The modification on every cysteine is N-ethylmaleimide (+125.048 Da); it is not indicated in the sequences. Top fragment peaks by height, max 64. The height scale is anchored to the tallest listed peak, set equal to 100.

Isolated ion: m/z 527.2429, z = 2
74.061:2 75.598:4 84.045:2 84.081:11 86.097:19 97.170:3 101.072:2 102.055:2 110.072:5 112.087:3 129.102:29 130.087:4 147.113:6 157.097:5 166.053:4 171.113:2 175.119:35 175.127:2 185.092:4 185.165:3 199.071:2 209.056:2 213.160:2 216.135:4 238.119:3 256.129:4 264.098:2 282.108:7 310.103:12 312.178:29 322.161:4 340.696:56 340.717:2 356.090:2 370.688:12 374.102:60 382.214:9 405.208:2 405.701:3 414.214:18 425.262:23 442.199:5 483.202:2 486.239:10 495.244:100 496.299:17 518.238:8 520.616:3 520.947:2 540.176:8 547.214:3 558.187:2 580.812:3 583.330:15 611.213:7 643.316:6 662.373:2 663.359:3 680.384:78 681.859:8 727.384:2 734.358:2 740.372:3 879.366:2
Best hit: [Gln->pyro-Glu]-QDM[Oxidation]PSALHR
ID confidence: 0.99
Modified residues: cyclisation to pyroglutamate on the N-terminus and oxidation on M3 | Formula: C43H68N14O15S | Calculated monoisotopic mass: 1052.4709 Da | Explained intensity: 78% | Backbone bonds with an ion: 7 of 8 | Protein: Vinculin (Vinc, O46037) | Position in protein: 71-79 | Organism: Drosophila melanogaster | Neutral mass: 1052.471 Da | Residues whose order the peaks leave open: Q1-D2
Peak identities:
| m/z | ion |
|---|---|
| 84.045 | a1+ |
| 86.097 | imm(L/I) |
| 101.072 | imm(Q) |
| 110.072 | imm(H) |
| 112.087 | imm(R-NH3) |
| 157.097 | PS-CO internal |
| 175.119 | y1+ |
| 185.092 | PS internal |
| 199.071 | a2+ |
| 209.056 | b2-H2O+ |
| 238.119 | PSA-H2O internal |
| 256.129 | PSA internal |
| 310.103 | b3-CH4SO+ |
| 312.178 | y2+ |
| 340.696 | y6++ |
| 356.090 | b3-H2O+ |
| 374.102 | b3+ |
| 382.214 | y7-CH4SO++ |
| 405.208 | y7-H2O++ |
| 405.701 | y7-NH3++ |
| 414.214 | y7++ |
| 425.262 | y3+ |
| 495.244 | precursor-CH4SO++ |
| 496.299 | y4+ |
| 518.238 | precursor-H2O++ |
| 540.176 | b5-H2O+ |
| 558.187 | b5+ |
| 583.330 | y5+ |
| 611.213 | b6-H2O+ |
| 662.373 | y6-H2O+ |
| 663.359 | y6-NH3+ |
| 680.384 | y6+ |
| 879.366 | b8+ |

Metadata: Origin (species): Drosophila melanogaster. Recorded for this sample: strain: S2R+; material: cells; genotype: control knockdown (lacZ dsRNA). The protease here was trypsin. MS instrument: Q Exactive Plus | fragmentation: HCD.